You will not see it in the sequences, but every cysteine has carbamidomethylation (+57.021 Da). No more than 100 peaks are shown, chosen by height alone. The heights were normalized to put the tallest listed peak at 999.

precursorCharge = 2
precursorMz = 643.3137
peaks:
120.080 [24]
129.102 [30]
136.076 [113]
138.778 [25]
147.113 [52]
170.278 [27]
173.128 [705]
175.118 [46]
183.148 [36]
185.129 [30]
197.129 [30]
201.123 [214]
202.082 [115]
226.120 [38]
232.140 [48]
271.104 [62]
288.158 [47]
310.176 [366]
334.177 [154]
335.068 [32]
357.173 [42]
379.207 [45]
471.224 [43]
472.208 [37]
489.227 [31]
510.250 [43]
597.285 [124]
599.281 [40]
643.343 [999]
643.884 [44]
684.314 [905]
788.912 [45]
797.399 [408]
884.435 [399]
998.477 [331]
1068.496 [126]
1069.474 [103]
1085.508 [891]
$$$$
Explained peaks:
175.118  y(1)
232.140  y(2)
379.207  y(3)
510.250  y(4)
597.285  y(5)
684.314  y(6)
797.399  y(7)
884.435  y(8)
998.477  y(9)
1085.508  y(10)
201.123  b(2)
288.158  b(3)
489.227  b(5)
1068.496  y(10)-NH3
471.224  b(5)-H2O
472.208  b(5)-NH3
173.128  a(2)
202.082  SN internal
120.080  Imm-F
Possible identities:
1) SLSNSLSSMFGR (confident, 99%)
Mods: none; Elemental formula: C53H88N16O19S; Intensity explained: 67%; Backbone bonds with an ion: 10 of 11; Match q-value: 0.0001; Organism: Trichoplusia ni; Residues the ladder does not order: S1-L2

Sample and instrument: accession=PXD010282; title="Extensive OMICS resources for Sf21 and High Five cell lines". Species in the dataset: Spodoptera frugiperda and Trichoplusia ni. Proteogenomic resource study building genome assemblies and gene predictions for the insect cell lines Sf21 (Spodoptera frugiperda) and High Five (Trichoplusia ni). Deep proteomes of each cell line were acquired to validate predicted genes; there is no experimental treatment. Conditions of this sample: strain: High Five; material: cells; extract: tryptic peptides, high pH reversed-phase prefractionated; method: MaxQuant Andromeda peak list, HCD FTMS. The peptides come from proteins digested with trypsin. These are deconvoluted peaks, so an ion of higher charge, the precursor included, can appear at its 1+ m/z.